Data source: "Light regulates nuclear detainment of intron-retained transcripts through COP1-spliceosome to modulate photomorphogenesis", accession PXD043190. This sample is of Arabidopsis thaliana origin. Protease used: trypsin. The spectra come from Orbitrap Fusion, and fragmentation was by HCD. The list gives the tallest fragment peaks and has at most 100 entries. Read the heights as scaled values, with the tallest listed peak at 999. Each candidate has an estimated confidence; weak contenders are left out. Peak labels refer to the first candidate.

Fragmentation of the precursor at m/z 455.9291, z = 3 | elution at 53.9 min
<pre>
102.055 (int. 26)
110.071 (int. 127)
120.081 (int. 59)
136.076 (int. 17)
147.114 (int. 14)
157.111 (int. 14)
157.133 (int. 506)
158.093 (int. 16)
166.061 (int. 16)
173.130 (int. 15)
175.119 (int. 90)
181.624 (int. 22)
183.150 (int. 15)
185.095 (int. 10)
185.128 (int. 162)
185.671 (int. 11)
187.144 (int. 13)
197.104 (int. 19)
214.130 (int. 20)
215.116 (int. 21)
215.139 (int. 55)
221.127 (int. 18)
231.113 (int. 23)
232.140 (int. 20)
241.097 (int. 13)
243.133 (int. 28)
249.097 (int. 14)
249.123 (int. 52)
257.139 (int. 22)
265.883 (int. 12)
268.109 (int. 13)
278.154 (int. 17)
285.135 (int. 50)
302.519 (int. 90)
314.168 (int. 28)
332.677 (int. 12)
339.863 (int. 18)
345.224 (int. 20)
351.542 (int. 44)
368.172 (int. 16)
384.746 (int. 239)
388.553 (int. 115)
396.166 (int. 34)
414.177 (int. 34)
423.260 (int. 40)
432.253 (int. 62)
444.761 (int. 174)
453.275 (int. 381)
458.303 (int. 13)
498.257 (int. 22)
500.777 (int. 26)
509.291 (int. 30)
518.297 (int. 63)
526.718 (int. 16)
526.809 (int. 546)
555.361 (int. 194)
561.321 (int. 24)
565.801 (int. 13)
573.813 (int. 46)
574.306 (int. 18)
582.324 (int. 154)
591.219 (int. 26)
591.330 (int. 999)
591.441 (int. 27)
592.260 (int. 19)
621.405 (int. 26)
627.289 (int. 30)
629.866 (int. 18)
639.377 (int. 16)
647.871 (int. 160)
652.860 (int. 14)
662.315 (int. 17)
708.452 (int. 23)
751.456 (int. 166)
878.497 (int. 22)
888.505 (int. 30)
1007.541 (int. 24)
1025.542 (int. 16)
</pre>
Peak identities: 175.12 [y_1 +R] | 232.14 [y_2 +G] | 345.22 [y_3 +L] | 458.30 [y_4 +L] | 555.36 [y_5 +P] | 384.75 [y_7++ +GR] | 453.28 [y_8++ +H] | 526.81 [y_9++ +F] | 351.54 [y_9+++] | 591.33 [y_10++ +E] | 647.87 [y_11++ +L] | 432.25 [y_11+++] | 185.13 [b_2 +AL] | 314.17 [b_3 +E] | 158.09 [y_1-NH3] | 214.13 [y_2-H2O] | 215.12 [y_2-NH3] | 751.46 [y_7-NH3] | 444.76 [y_8-NH3++] | 518.30 [y_9-NH3++] | 582.32 [y_10-H2O++] | 157.13 [a_2] | 215.14 [internal-LE-CO] | 243.13 [internal-LE] | 257.14 [internal-FH-CO] | 285.14 [internal-FH] | 396.17 [internal-EFH-H2O] | 414.18 [internal-EFH] | 498.26 [internal-FHGR] | 102.06 [immonium E] | 110.07 [immonium H] | 120.08 [immonium F]
Plausible peptides: {"ALEFHGRPLLGR": 0.99}
Formula: C62H100N20O15; Theoretical neutral mass: 1364.7677 Da; Explained intensity: 80%; Backbone bonds with an ion: 10 of 11